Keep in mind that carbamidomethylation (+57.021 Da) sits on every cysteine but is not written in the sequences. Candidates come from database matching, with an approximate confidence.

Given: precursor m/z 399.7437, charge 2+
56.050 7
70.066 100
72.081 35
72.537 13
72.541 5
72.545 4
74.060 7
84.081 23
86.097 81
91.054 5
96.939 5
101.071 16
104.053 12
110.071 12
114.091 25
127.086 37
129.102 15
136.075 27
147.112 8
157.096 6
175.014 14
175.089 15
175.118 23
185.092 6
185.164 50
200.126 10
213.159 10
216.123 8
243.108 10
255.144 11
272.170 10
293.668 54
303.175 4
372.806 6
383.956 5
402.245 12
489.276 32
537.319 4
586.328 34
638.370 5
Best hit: LVPSVQR
Confidence: 0.98
Modifications: none
Elemental formula: C35H63N11O10
Intensity explained: 61%
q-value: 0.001
From protein: histidine kinase (NITMOv2_0153, A0A0K2G6M1)
Measured neutral mass: 797.473 Da
Order not shown by the fragments: L1-V2
Explained peaks: 70.066 = Imm-P, 72.081 = Imm-V, 86.097 = Imm-L/I, 101.071 = Imm-Q, 157.096 = internal-PS-CO, 175.118 = y1, 185.092 = internal-PS, 185.164 = a2, 213.159 = b2, 293.668 = y5++, 303.175 = y2, 402.245 = y3, 489.276 = y4, 586.328 = y5

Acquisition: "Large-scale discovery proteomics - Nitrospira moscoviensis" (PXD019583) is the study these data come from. Sample organism: Nitrospira moscoviensis. Sample details: run type: fraction series; strain: M-1; genome: NZ_CP011801.1; material: cells; medium: NOB mineral salts medium with nitrite; setting: membrane bioreactor, steady state; extract: soluble protein fraction, high pH reversed-phase fractionated; fraction: high pH fraction 4. Digestion enzyme: trypsin. Data acquired on Q Exactive.